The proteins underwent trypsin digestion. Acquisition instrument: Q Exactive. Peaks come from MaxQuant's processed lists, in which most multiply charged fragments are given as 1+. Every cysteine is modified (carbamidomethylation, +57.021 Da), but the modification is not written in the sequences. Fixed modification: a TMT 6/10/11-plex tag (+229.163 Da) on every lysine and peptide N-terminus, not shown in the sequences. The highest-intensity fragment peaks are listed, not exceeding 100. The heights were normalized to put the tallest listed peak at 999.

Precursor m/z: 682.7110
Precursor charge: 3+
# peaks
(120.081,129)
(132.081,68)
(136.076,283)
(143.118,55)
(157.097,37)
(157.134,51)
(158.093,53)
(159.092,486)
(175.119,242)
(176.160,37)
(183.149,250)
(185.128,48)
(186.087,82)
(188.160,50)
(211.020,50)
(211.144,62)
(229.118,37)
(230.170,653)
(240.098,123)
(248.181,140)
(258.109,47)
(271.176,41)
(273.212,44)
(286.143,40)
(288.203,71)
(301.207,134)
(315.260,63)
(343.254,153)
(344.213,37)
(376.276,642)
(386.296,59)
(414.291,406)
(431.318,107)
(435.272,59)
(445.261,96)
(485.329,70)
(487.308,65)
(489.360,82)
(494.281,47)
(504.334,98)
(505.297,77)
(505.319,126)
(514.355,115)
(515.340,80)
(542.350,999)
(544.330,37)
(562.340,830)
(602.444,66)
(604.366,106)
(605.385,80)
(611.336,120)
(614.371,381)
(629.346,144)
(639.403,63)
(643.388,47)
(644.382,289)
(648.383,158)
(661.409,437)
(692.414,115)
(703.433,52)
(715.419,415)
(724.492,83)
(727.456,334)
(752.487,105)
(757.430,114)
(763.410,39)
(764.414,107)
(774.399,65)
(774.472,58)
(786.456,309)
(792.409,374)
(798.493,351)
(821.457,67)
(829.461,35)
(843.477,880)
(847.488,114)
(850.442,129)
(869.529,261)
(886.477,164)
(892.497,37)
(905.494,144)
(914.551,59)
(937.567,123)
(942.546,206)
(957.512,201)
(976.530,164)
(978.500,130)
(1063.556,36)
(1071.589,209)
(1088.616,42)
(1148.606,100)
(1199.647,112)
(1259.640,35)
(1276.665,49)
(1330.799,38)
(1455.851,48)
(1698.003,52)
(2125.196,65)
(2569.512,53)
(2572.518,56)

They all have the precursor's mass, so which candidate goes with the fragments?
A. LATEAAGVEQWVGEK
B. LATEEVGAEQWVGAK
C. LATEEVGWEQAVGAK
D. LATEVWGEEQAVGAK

Candidate A: LATEAAGVEQWVGEK.

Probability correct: 0.99
Assignments: 159.09 Imm-W; 230.17 tag ion; 286.14 int GVE; 315.26 a1; 343.25 b1; 376.28 y1; 386.30 a2; 414.29 b2; 487.31 y2-H2O; 505.32 y2; 515.34 b3; 544.33 y3-H2O; 562.34 y3; 644.38 b4; 661.41 y4; 715.42 b5; 786.46 b6; 843.48 b7; 847.49 y5; 914.55 a8; 942.55 b8; 1071.59 b9; 1199.65 b10